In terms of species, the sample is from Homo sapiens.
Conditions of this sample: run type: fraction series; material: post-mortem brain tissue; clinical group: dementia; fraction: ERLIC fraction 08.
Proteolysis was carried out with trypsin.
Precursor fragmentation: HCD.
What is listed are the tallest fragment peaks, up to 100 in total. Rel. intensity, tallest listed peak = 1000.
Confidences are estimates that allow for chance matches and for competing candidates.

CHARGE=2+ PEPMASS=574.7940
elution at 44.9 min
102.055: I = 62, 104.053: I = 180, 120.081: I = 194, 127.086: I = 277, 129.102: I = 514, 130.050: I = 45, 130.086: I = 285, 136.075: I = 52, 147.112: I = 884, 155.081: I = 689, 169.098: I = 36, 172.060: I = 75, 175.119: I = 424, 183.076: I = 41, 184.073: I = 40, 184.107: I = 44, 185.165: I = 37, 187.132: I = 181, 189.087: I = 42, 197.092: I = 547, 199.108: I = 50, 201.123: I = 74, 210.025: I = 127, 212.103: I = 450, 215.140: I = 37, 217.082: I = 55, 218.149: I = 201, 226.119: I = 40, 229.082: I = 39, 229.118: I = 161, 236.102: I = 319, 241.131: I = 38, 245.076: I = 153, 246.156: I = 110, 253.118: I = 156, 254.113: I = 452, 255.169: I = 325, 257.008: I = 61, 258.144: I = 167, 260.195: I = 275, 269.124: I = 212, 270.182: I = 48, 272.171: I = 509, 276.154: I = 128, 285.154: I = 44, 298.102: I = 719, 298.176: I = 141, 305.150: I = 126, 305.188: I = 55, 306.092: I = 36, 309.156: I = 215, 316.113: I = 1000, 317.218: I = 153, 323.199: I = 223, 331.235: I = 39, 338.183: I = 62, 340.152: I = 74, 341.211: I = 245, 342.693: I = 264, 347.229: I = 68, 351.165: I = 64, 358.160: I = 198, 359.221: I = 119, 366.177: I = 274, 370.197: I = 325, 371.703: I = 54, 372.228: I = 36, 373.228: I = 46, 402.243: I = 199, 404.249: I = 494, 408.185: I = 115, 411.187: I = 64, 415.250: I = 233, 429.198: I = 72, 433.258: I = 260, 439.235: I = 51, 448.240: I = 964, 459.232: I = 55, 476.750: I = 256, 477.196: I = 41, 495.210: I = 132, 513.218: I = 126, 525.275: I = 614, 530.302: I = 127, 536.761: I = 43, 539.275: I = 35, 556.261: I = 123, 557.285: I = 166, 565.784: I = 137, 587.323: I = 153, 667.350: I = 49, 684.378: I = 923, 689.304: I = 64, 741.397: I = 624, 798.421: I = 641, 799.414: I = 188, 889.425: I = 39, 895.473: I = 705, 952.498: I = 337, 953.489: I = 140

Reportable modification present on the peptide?
Yes, it carries acetylation on the N-terminus.

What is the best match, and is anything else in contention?
(ac)-GPGPGGPGGAGVAR
Match confidence: confident
Close rivals: nothing close

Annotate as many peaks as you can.
448.24 -> y11++, 684.38 -> y8, 895.47 -> y11, 798.42 -> y10, 741.40 -> y9, 525.28 -> y13++, 197.09 -> b2, 254.11 -> b3, 212.10 -> internal-GPG, 175.12 -> y1, 952.50 -> y12, 236.10 -> b3-H2O, 366.18 -> internal-PGPGG, 342.69 -> y8++, 476.75 -> y12++, 309.16 -> internal-PGPG, 269.12 -> internal-GPGG, 402.24 -> y4, 587.32 -> y7, 565.78 -> parent-H2O++, 530.30 -> y6, 408.19 -> b5, 246.16 -> y2, 351.17 -> b4, 667.35 -> y8-NH3, 285.15 -> internal-GAGV, 226.12 -> a3, 169.10 -> a2

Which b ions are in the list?
b2, b3, b4 and b5.